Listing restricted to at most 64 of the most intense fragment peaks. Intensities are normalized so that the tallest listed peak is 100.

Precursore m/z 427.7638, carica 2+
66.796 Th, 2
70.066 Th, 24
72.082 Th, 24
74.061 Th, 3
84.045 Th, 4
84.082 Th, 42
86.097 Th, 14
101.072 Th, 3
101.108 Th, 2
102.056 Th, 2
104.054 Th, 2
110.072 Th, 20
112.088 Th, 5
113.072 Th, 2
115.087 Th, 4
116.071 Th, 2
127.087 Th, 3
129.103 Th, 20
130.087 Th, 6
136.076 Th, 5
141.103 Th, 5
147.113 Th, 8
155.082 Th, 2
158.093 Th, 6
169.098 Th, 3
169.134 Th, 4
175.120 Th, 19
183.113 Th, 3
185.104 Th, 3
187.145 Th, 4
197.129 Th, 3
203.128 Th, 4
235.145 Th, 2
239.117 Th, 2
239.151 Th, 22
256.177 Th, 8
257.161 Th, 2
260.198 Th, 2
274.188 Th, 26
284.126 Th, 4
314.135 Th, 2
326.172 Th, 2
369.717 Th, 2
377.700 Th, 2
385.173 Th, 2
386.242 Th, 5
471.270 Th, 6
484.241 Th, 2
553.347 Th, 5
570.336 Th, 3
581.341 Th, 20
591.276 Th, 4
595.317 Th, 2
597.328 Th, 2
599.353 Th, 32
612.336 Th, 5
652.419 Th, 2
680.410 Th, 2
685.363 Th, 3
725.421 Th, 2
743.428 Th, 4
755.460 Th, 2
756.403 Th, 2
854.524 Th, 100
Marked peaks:
mz,ion
175.120,y1
274.188,y2
599.353,y5
755.460,y6
256.177,b2
581.341,b5
680.410,b6
158.093,y1-NH3
257.161,y2-NH3
369.717,y6-NH3++
239.151,b2-NH3
553.347,a5
652.419,a6
854.524,parent
326.172,internal-PVE
70.066,immonium P
72.082,immonium V
84.045,immonium E-H2O
102.056,immonium E
112.088,immonium R-NH3
Candidate sequences: {"VRPVEVR": "85%", "something else": "15%"}
Modified residues: none; Molecular formula: C37H67N13O10; Mass error: -0.4 ppm; Cleavages seen: 4 of 6; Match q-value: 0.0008; Species: Streptomyces rimosus; Order not fixed by the main ion series: P3-E5

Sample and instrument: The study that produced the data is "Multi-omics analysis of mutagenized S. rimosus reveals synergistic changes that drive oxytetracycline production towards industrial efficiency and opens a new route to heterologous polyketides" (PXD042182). The analysed material came from Streptomyces rimosus subsp. rimosus. Experimental condition: material: cells. Proteins were cut into peptides with trypsin. Which instrument? Q Exactive HF. Where isotope peaks gave a fragment's charge, it was converted to its singly charged m/z.